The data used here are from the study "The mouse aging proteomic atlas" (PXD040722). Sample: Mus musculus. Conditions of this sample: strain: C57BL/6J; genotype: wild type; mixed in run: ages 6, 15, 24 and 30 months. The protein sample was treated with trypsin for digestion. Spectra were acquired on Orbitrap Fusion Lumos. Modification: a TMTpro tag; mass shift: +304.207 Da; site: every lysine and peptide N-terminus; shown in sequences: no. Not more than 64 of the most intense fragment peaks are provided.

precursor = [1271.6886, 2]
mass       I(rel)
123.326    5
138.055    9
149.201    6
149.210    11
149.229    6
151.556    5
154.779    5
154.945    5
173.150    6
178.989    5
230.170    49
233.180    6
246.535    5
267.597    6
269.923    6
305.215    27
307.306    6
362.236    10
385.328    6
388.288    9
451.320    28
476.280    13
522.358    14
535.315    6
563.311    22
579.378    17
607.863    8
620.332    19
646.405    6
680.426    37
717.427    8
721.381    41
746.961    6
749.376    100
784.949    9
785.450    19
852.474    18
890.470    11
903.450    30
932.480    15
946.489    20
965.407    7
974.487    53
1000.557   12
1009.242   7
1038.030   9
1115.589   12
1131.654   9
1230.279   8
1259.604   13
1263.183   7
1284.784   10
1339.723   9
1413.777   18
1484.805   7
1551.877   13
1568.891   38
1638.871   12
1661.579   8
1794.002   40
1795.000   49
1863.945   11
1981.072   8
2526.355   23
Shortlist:
1. GNSGEPGAP(ox)GNKGDTGAK (prob. 0.70)
Observed mass: 2541.363 Da
Fragment matches:
451.320	y1
522.358	y2
579.378	y3
680.426	y4
852.474	y6
1284.784	y7
1568.891	y10
784.949	y10++
1794.002	y13
362.236	b1
476.280	b2
563.311	b3
620.332	b4
749.376	b5
903.450	b7
974.487	b8
1551.877	y10-NH3
535.315	a3
721.381	a5
946.489	a8
1263.183	precursor-NH3++
717.427	int(P(ox)GNK)
305.215	tag ion
1795.000	y13 13C